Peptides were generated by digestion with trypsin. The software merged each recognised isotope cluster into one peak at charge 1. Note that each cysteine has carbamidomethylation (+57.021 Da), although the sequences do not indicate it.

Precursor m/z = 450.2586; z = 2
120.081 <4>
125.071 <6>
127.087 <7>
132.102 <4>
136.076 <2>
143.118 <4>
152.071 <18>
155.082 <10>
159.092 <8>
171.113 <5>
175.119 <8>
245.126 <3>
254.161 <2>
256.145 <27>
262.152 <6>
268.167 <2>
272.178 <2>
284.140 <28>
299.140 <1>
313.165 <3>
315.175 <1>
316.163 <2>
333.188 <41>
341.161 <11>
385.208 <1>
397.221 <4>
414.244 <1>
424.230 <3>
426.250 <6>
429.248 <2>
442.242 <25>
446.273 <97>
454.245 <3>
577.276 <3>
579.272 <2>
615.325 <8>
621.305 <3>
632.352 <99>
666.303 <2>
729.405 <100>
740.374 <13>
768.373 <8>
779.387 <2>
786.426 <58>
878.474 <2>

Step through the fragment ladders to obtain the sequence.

The precursor sits at m/z 450.2586 with charge 2+, so the neutral mass is 898.503 Da.

Stepping through the y ions from the C-terminus, beginning from water plus a proton (19.018):
y1 175.119: +156.101 = R
y2 262.152: +87.033 = S
y3 333.188: +71.036 = A
y4 446.273: +113.085 = L/I
y5 632.352: +186.079 = W
y6 729.405: +97.053 = P
y7 786.426: +57.021 = G
End of the y ladder to MH+: 113.08 = L/I

b ions: N-terminus first, starting mass one proton (1.007):
b2 171.113: +170.106 = a gap, perhaps A + V, or G + L/I
b3 268.167: +97.054 = P
b4 454.245: +186.078 = W

LGPWIASR, calculated mass 898.502 Da, is the peptide that was matched. Telling L from I takes more than these masses.

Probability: 0.99
Labelled peaks: 729.405 (y_6), 632.352 (y_5), 446.273 (y_4), 786.426 (y_7), 333.188 (y_3), 284.140 (internal PW), 256.145 (internal PW-CO), 341.161 (internal GPW), 155.082 (internal GP), 159.092 (imm W), 175.119 (y_1), 615.325 (y_5-NH3), 127.087 (internal GP-CO), 426.250 (a_4), 262.152 (y_2), 171.113 (b_2), 397.221 (internal PWI), 143.118 (a_2), 454.245 (b_4), 245.126 (y_2-NH3), 316.163 (y_3-NH3), 268.167 (b_3), 429.248 (y_4-NH3), 385.208 (y_7-NH3^2), 315.175 (y_3-H2O)